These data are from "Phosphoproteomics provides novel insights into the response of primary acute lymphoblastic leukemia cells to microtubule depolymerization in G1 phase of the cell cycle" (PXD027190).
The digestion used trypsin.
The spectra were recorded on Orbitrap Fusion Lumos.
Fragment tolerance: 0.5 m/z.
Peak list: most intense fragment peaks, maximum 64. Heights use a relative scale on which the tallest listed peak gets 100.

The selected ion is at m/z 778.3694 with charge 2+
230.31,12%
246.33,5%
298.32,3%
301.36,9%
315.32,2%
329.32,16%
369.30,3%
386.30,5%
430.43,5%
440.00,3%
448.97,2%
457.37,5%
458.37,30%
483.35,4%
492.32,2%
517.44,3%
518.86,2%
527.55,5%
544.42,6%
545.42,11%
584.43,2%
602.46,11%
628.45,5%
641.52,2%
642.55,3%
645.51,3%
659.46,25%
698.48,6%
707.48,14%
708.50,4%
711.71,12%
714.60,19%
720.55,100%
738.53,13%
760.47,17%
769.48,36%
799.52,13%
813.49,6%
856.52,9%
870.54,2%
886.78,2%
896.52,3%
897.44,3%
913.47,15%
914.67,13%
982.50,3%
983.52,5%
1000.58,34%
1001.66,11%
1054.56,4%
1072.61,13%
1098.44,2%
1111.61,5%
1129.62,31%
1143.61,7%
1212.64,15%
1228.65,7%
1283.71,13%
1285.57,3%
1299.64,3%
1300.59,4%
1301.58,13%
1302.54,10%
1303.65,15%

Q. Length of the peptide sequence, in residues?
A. The peptide is 14 residues long.

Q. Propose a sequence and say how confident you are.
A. [TMT6plex]-VESGGPGTSAAS[Phospho]AR, probability 0.99

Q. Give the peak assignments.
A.
ion	m/z
y2 +AR	246.33
y12	1098.44
b1 +[TMT6plex]-V	329.32
b2 +E	458.37
b3 +S	545.42
b4 +G	602.46
b5 +G	659.46
b7 +PG	813.49
b10 +TSA	1072.61
b11 +A	1143.61
y3-H3PO4	315.32
y4-H3PO4	386.30
y5-H3PO4	457.37
y6-H3PO4	544.42
y7-H3PO4	645.51
y9-H3PO4	799.52
y10-H3PO4	856.52
y11-H3PO4	913.47
y12-H3PO4	1000.58
y13-H3PO4	1129.62
b4-H2O	584.43
b5-H2O	641.52
b6-H2O	738.53
b8-H2O	896.52
b9-H2O	983.52
b10-H2O	1054.56
b12-H3PO4	1212.64
b13-H3PO4	1283.71
a1	301.36
a2	430.43
a3	517.44
precursor-H2O(2+)	769.48

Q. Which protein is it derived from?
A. Multiple myeloma tumor-associated protein 2 (MMTAG2, Q9BU76), residues 153 to 166.

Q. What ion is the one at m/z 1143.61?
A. The peak at m/z 1143.61 is b11: the first 11 residues (VESGGPGTSAA), charge 1+.

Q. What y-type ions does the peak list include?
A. y2 and y12.

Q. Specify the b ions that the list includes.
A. b1, b2, b3, b4, b5, b7, b10 and b11.